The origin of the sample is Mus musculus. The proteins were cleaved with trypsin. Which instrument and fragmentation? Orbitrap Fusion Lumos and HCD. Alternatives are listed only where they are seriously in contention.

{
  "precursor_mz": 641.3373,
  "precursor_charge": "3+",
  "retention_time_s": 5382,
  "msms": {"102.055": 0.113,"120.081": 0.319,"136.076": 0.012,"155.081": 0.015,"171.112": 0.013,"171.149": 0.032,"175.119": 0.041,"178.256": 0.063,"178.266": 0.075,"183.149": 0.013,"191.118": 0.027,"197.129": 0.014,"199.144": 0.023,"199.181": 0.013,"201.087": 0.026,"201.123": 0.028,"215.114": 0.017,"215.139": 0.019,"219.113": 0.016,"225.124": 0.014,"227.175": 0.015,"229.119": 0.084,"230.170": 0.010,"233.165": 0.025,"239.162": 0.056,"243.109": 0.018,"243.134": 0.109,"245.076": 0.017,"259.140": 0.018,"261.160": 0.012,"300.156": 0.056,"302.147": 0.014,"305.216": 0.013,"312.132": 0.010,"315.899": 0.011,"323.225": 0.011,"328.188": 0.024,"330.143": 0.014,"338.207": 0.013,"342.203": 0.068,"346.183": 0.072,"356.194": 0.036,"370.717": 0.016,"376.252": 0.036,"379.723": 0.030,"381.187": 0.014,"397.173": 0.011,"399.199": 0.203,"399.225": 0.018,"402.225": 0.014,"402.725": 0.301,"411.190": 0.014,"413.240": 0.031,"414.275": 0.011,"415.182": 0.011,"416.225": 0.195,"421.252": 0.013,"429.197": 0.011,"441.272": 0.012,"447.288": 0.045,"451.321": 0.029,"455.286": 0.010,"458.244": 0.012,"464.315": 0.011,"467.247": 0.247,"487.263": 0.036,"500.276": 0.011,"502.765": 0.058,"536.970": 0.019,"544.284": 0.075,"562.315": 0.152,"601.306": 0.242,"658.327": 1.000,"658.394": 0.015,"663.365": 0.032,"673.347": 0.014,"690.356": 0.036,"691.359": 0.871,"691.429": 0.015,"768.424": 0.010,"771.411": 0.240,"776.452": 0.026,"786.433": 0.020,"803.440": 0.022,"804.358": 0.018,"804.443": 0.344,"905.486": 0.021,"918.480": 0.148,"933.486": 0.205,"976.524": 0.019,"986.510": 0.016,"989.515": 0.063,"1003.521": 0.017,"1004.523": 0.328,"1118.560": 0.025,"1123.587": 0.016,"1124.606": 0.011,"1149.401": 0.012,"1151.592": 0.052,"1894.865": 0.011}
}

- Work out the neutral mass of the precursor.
  The expression (m/z − 1.00728) × 3 evaluates to 1920.990 Da.

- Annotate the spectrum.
  175.12 [y1 +R]; 416.23 [y4 +PGS]; 487.26 [y5 +A]; 544.28 [y6 +G]; 601.31 [y7 +G]; 658.33 [y8 +G]; 771.41 [y9 +L]; 918.48 [y10 +F]; 989.52 [y11 +A]; 1118.56 [y12 +E]; 376.25 [b1 +[+304.2071]-A]; 447.29 [b2 +A]; 562.32 [b3 +D]; 691.36 [b4 +E]; 804.44 [b5 +L]; 933.49 [b6 +E]; 1004.52 [b7 +A]; 1151.59 [b8 +F]; 302.15 [y3-NH3]; 399.20 [y4-NH3]; 673.35 [b4-H2O]; 786.43 [b5-H2O]; 986.51 [b7-H2O]; 663.37 [a4]; 776.45 [a5]; 905.49 [a6]; 976.52 [a7]; 155.08 [internal PG]; 171.11 [internal LG]; 191.12 [internal AF-CO]; 201.09 [internal EA]; 215.14 [internal EL-CO]; 219.11 [internal AF]; 225.12 [internal EL-H2O]; 233.17 [internal FL-CO]; 243.11 [internal GGGA]; 243.13 [internal EL]; 245.08 [internal DE]; 261.16 [internal FL]; 429.20 [internal ADEL]; 102.06 [imm E]; 120.08 [imm F]; 305.22 [tag ion]

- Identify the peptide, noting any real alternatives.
  [+304.2071]-AADELEAFLGGGAPGSR (99%)

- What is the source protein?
  Rab-like protein 6 (Rabl6, Q5U3K5), residues 699 to 715.